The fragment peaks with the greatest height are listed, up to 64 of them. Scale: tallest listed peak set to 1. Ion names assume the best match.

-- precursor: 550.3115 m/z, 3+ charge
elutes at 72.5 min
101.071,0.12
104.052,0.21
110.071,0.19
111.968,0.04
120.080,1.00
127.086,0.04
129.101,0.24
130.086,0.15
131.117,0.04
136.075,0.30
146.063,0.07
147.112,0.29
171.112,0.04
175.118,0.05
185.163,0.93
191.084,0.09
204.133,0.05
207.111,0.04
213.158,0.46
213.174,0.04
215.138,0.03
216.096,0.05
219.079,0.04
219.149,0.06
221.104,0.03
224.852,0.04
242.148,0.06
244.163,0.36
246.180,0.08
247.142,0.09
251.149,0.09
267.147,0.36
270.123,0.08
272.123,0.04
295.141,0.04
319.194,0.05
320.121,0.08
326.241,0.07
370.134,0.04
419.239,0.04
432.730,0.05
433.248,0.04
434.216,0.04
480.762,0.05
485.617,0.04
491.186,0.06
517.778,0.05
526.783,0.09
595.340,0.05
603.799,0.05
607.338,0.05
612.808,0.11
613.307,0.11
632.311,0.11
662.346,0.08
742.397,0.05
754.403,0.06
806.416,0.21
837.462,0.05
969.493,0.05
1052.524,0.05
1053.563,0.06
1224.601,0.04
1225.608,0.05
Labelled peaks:
147.112 → y1
246.180 → y2
595.340 → y5
837.462 → y7
419.239 → y7++
526.783 → y10++
1224.601 → y12
612.808 → y12++
662.346 → y13++
213.158 → b2
326.241 → b3
129.101 → y1-H2O
130.086 → y1-NH3
517.778 → y10-H2O++
603.799 → y12-H2O++
185.163 → a2
216.096 → int. GGT
219.149 → int. FV-CO
247.142 → int. FV
272.123 → int. VGD
120.080 → imm(F)
613.307 → y12++ 13C
1225.608 → y12 13C
Proposed peptide: LVLVGDGGTGK[Carbamidomethyl]TTFVK
Posterior probability: 75%
Precursor neutral mass: 1647.913 Da

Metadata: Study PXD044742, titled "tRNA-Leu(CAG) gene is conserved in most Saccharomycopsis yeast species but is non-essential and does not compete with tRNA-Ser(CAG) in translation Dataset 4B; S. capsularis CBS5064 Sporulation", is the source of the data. The sample originates from Saccharomycopsis capsularis. Sample conditions: strain: CBS 5064; material: cells; treatment: sporulation conditions; medium: YM agar; time: 24 days at 25 °C. Proteolytic enzyme: trypsin. The instrument was Q Exactive, and the fragmentation method was HCD.